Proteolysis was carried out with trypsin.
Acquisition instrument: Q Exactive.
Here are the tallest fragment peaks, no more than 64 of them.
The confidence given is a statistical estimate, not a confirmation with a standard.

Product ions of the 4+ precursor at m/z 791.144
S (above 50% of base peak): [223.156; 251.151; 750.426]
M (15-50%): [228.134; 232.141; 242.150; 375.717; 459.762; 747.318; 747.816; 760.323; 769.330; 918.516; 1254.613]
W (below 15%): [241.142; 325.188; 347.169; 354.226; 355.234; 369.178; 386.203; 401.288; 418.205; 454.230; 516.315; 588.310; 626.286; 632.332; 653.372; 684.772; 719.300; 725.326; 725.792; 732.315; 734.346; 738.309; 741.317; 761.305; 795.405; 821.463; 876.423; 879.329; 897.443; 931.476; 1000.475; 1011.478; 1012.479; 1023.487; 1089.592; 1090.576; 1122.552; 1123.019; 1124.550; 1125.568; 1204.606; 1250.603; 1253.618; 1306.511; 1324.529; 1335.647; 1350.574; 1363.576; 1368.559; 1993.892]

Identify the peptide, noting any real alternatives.
HIPVQEGDFVQKGDYIMDGNPAPHDILR
Reliability: very high

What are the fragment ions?
a2 = 223.16 | internal-VQ = 228.13 | b2 = 251.15 | internal-PVQ = 325.19 | y6++ = 375.72 | y3 = 401.29 | internal-PVQE = 454.23 | y8++ = 459.76 | y4 = 516.32 | y5 = 653.37 | y6 = 750.43 | y7 = 821.46 | b8 = 876.42 | y8 = 918.52 | b9 = 1023.49 | b10 = 1122.55 | y11 = 1204.61 | y12 = 1335.65

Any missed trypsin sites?
1 found, after K12.

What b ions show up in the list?
b2, b8, b9 and b10.

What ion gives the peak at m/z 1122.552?
That peak, m/z 1122.552, is b10: the first 10 residues (HIPVQEGDFV), charge 1+.